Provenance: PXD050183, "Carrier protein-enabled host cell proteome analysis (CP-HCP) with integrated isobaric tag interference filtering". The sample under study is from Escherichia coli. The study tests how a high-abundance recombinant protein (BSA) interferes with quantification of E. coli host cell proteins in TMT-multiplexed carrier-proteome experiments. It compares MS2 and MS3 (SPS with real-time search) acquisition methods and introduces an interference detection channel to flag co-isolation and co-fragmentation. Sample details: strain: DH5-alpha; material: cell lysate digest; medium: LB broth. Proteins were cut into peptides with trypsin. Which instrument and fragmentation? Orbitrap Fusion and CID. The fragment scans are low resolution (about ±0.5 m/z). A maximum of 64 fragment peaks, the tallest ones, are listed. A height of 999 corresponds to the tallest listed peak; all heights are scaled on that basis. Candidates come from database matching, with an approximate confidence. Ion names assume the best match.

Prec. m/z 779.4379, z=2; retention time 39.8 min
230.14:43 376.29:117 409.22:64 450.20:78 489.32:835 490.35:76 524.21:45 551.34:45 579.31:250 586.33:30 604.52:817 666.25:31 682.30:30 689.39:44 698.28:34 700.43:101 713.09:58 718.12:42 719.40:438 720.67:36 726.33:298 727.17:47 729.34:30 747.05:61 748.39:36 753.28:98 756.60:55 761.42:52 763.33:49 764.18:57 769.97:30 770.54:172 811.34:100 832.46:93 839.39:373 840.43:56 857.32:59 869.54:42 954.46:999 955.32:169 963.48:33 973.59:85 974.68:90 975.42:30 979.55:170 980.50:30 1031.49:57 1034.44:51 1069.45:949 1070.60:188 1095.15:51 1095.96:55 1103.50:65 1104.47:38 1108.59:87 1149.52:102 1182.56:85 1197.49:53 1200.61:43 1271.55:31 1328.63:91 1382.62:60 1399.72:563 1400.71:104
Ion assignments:
954.46 b6
1069.45 b7
489.32 y2
604.52 y3
719.40 y4
839.39 b5
726.33 b4
579.31 b3
1070.60 b7 isotope
770.54 precursor-H2O++
979.55 y6
955.32 b6 isotope
376.29 y1
811.34 a5
832.46 y5
1108.59 y7
1182.56 b8
450.20 b2
840.43 b5 isotope
727.17 b4 isotope
551.34 a3
1271.55 y8
980.50 y6 isotope
586.33 y3-H2O
Best candidate: [+229.1629]-GYEFIN[+0.9840]DIK[+229.1629]
Certainty: confident, 99%
Precursor mass error: +7.7 ppm; Explained intensity: 70%; Cleavages seen: 8 of 8; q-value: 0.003; Taxon: Escherichia coli; Stretches of unproven order: none